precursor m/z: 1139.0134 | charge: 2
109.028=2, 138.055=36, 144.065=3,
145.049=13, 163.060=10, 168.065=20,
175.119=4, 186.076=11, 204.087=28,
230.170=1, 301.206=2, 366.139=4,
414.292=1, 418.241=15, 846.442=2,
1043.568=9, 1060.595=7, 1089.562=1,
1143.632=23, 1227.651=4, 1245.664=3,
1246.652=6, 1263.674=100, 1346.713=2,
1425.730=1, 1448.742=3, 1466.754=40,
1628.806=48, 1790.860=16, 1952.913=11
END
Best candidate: [TMT6plex]-AIN[Glycan:HexNAc2Hex5]DTAAR, fairly high
Modified residues: a TMT 6/10/11-plex tag on the N-terminus and an N-glycan of composition HexNAc2Hex5 on N3 | Elemental formula: C87[13C]4H154N15[15N]O50 | Intensity explained: 82% | Order not fixed by the main ion series: N3-D4, T5-A7
Fragment ions: Y1 at 1263.674, Y3 at 1628.806, Y2 at 1466.754, oxonium HexNAc fragment at 138.055, oxonium HexNAc at 204.087, oxonium HexNAc-2H2O at 168.065, Y4 at 1790.860, y4 at 418.241, oxonium HexNAc-H2O at 186.076, Y5 at 1952.913, Y0 at 1060.595, y1 at 175.119, oxonium HexHexNAc at 366.139, oxonium HexNAc fragment at 144.065, b1 at 301.206, b2 at 414.292, intact tag at 230.170

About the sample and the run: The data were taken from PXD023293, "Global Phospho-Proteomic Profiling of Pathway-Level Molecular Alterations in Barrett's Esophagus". The sample derives from Homo sapiens. Proteolysis: trypsin. Instrument for these spectra: Q Exactive HF-X. Charge deconvolution was applied to those fragments whose charge was readable.